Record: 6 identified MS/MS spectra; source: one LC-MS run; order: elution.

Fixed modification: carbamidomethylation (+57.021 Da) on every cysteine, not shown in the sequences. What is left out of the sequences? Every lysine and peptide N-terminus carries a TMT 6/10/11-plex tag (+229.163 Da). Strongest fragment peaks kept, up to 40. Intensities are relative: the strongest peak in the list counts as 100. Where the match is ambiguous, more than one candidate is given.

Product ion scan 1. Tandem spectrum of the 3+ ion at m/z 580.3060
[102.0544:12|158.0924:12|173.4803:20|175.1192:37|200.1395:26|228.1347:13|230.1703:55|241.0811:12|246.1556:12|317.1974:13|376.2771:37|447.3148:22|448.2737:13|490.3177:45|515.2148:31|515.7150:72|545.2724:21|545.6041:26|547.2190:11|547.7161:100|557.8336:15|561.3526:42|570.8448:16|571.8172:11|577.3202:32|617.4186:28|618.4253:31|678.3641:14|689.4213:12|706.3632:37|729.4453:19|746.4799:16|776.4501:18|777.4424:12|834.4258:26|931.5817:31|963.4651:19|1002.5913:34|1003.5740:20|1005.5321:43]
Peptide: AFEEQESQANK
Conf.: very strong
Peak assignments: 376.2771 -> y(1) +K; 490.3177 -> y(2) +N; 561.3526 -> y(3) +A; 689.4213 -> y(4) +Q; 776.4501 -> y(5) +S; 448.2737 -> b(2) +AF; 577.3202 -> b(3) +E; 706.3632 -> b(4) +E; 834.4258 -> b(5) +Q; 963.4651 -> b(6) +E; 678.3641 -> a(4); 102.0544 -> imm(E); 230.1703 -> intact tag

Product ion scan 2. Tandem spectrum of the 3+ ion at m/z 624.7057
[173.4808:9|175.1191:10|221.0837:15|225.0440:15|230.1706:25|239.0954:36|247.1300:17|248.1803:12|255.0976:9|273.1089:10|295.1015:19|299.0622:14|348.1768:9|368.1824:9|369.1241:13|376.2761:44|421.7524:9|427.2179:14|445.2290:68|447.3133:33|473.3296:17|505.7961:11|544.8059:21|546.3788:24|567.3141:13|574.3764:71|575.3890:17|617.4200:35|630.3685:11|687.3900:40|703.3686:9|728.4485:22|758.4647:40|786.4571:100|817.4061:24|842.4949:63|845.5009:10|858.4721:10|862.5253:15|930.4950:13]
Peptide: LVTGQNPASSAAVAK
Conf.: very strong
Peak assignments: 376.2761 -> y(1) +K; 447.3133 -> y(2) +A; 546.3788 -> y(3) +V; 617.4200 -> y(4) +A; 862.5253 -> y(7) +SSA; 728.4485 -> b(5); 842.4949 -> b(6) +N; 758.4647 -> y(6)-NH3; 845.5009 -> y(7)-NH3; 230.1706 -> intact tag

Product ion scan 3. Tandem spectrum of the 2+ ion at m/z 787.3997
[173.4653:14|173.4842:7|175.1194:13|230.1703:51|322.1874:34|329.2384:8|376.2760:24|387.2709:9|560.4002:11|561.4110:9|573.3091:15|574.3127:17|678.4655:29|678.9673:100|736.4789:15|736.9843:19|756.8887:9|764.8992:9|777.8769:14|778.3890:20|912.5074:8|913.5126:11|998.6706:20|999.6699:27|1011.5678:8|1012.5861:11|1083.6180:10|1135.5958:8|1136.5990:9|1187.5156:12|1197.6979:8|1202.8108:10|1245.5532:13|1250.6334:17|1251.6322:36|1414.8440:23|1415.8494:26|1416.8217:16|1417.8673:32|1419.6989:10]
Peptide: VFEYCGSDVLR
Conf.: strong
Peak assignments: 175.1194 -> y(1) +R; 387.2709 -> y(3) +VL; 1245.5532 -> y(10); 329.2384 -> b(1) +V; 1187.5156 -> b(8); 778.3890 -> precursor-H2O++; 230.1703 -> intact tag

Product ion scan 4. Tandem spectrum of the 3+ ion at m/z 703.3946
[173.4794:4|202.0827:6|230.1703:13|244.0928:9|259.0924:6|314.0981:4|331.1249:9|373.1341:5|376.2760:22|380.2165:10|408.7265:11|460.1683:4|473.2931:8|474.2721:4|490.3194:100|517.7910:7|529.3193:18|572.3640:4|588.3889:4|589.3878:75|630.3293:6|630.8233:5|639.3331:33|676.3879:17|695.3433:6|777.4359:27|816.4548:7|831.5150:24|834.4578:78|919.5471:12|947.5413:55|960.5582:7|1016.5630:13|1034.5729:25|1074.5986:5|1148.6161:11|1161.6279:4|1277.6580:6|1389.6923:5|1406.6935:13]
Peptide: LADFTGLSNEELVNK
Conf.: very strong
Peak assignments: 376.2760 -> y(1) +K; 490.3194 -> y(2) +N; 589.3878 -> y(3) +V; 831.5150 -> y(5) +EL; 960.5582 -> y(6) +E; 1074.5986 -> y(7) +N; 1161.6279 -> y(8) +S; 529.3193 -> b(3) +LAD; 676.3879 -> b(4) +F; 777.4359 -> b(5) +T; 834.4578 -> b(6) +G; 947.5413 -> b(7) +L; 1034.5729 -> b(8) +S; 1148.6161 -> b(9) +N; 1277.6580 -> b(10) +E; 1406.6935 -> b(11) +E; 473.2931 -> y(2)-NH3; 572.3640 -> y(3)-NH3; 1016.5630 -> b(8)-H2O; 919.5471 -> a(7); 202.0827 -> SN internal; 244.0928 -> NE internal; 259.0924 -> EE internal; 331.1249 -> SNE internal; 373.1341 -> NEE internal; 460.1683 -> SNEE internal; 230.1703 -> intact tag

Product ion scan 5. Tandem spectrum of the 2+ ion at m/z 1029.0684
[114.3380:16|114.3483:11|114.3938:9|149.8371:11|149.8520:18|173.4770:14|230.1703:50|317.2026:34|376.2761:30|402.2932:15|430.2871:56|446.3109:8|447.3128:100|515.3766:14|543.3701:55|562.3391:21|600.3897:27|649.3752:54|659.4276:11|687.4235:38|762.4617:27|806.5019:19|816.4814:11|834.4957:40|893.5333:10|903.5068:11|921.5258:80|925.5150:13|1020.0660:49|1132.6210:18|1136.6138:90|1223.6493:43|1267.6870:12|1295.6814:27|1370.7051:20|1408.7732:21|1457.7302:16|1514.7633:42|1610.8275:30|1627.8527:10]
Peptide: SLLGSFSPNYISDAK
Conf.: very strong
Peak assignments: 376.2761 -> y(1) +K; 447.3128 -> y(2) +A; 562.3391 -> y(3) +D; 649.3752 -> y(4) +S; 762.4617 -> y(5) +I; 925.5150 -> y(6) +Y; 1136.6138 -> y(8) +PN; 1223.6493 -> y(9) +S; 1370.7051 -> y(10) +F; 1514.7633 -> y(12) +GS; 1627.8527 -> y(13) +L; 317.2026 -> b(1) +S; 430.2871 -> b(2) +L; 543.3701 -> b(3) +L; 600.3897 -> b(4) +G; 687.4235 -> b(5) +S; 834.4957 -> b(6) +F; 921.5258 -> b(7) +S; 1132.6210 -> b(9) +PN; 1295.6814 -> b(10) +Y; 1408.7732 -> b(11) +I; 1610.8275 -> b(13) +SD; 816.4814 -> b(6)-H2O; 903.5068 -> b(7)-H2O; 402.2932 -> a(2); 515.3766 -> a(3); 659.4276 -> a(5); 806.5019 -> a(6); 893.5333 -> a(7); 1267.6870 -> a(10); 1020.0660 -> precursor-H2O++; 230.1703 -> intact tag

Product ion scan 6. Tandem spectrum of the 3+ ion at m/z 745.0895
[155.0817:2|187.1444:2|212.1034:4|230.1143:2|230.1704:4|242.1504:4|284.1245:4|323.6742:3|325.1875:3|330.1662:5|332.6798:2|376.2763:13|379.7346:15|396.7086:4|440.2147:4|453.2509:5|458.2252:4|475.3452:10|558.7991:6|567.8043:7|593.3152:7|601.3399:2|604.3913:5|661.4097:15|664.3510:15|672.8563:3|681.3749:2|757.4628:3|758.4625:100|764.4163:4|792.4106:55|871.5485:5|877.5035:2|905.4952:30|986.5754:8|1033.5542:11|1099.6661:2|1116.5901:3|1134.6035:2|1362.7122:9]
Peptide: DFTAQIQTLDIPGEVK
Conf.: very strong
Peak assignments: 376.2763 -> y(1) +K; 475.3452 -> y(2) +V; 604.3913 -> y(3) +E; 661.4097 -> y(4) +G; 758.4625 -> y(5) +P; 379.7346 -> y(5)++; 871.5485 -> y(6) +I; 986.5754 -> y(7) +D; 1099.6661 -> y(8) +L; 593.3152 -> b(3) +DFT; 664.3510 -> b(4) +A; 792.4106 -> b(5) +Q; 905.4952 -> b(6) +I; 1033.5542 -> b(7) +Q; 1134.6035 -> b(8) +T; 1362.7122 -> b(10) +LD; 1116.5901 -> b(8)-H2O; 764.4163 -> a(5); 877.5035 -> a(6); 155.0817 -> PG internal; 212.1034 -> QT-H2O internal; 230.1143 -> QT internal; 242.1504 -> QI internal; 284.1245 -> PGE internal; 330.1662 -> TLD internal; 458.2252 -> QTLD internal; 230.1704 -> intact tag

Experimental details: This sample is of Chlamydomonas reinhardtii origin. Cells grown in TAP or nitrogen-free TAP under continuous light at 25 °C; extracellular vesicles isolated from culture medium and proteins analysed by LC-MS/MS on an Orbitrap Fusion. Enzyme: trypsin. Instrument used: Orbitrap Fusion. Fragmentation used: HCD.